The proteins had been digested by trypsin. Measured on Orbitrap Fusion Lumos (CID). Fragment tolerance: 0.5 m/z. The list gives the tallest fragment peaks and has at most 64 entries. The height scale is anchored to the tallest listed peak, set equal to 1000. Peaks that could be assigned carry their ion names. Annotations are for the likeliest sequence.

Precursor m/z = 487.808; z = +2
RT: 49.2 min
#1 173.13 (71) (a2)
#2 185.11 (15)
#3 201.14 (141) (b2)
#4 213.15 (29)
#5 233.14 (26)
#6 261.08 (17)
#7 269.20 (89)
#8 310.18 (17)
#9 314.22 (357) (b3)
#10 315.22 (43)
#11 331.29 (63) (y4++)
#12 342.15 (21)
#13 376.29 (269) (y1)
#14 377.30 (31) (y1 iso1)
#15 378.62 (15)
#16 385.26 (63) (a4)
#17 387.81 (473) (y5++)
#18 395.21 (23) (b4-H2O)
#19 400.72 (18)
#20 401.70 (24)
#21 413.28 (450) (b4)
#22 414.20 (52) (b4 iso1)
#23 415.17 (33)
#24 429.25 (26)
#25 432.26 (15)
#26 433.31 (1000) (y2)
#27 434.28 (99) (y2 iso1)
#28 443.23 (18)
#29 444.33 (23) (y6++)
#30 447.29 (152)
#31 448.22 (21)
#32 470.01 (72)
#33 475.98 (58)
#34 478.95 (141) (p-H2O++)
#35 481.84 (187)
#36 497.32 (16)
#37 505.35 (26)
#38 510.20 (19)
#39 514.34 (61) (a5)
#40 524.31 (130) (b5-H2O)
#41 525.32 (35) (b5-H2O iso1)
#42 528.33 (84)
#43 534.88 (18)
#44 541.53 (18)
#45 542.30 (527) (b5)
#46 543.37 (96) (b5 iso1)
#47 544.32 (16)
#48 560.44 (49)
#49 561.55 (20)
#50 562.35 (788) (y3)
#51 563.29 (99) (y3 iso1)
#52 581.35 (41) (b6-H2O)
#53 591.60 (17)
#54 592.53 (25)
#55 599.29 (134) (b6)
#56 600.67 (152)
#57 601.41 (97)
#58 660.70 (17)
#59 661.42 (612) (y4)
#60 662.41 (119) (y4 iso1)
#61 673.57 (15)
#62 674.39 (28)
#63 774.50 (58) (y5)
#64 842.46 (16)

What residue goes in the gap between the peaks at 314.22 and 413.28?
That is a gap of 99.06, so it matches valine (V) (residue mass 99.07).

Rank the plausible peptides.
* SLIVEGK[TMT6plex] 99%

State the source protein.
Protein DEK (DEK, P35659), residues 51 to 57 (other genes whose proteins hold it: 1).

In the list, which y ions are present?
y1, y2, y3, y4, y5 and y6.

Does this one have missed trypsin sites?
No, none.